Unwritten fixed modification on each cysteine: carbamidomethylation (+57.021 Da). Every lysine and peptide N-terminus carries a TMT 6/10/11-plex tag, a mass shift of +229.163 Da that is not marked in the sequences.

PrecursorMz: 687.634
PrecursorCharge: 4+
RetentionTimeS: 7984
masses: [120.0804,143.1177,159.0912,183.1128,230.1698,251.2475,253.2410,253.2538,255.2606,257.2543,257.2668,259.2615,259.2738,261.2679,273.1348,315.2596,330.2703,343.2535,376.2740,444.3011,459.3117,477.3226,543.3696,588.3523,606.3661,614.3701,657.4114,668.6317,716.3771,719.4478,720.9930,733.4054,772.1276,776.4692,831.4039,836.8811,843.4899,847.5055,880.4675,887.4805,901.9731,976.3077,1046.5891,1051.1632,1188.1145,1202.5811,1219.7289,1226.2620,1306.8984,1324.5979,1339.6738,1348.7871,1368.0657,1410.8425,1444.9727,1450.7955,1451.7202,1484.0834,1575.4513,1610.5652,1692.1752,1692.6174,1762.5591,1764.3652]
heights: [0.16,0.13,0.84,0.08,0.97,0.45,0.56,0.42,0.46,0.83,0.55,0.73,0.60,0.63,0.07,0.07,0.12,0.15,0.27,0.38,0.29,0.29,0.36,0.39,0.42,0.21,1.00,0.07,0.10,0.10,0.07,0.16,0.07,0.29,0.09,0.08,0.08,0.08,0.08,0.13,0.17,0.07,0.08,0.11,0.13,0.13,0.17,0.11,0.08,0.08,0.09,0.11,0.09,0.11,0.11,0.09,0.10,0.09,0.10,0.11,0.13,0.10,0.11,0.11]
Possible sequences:
1. LTVNWDEDKNQVAGIETK (prob. 99%)
Elemental formula: C113[13C]12H202N27[15N]3O38
Calculated mass: 2746.5110 Da
Bonds covered: 12 of 17
Organism: Mytilus galloprovincialis
Neutral mass: 2746.507 Da
Fragment matches:
  159.0912 immonium W
  230.1698 cleaved tag
  315.2596 a1
  343.2535 b1
  376.2740 y1
  444.3011 b2
  459.3117 y2-18
  477.3226 y2
  543.3696 b3
  588.3523 y3-18
  606.3661 y3
  657.4114 b4
  716.3771 internal EDKN
  719.4478 y4
  776.4692 y5
  843.4899 b5
  847.5055 y6
  1202.5811 b8

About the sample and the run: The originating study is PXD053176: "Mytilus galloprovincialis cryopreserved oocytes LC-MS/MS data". The specimen is from Mytilus galloprovincialis. Enzyme used for proteolysis: trypsin. Instrument of acquisition: LTQ Orbitrap Elite.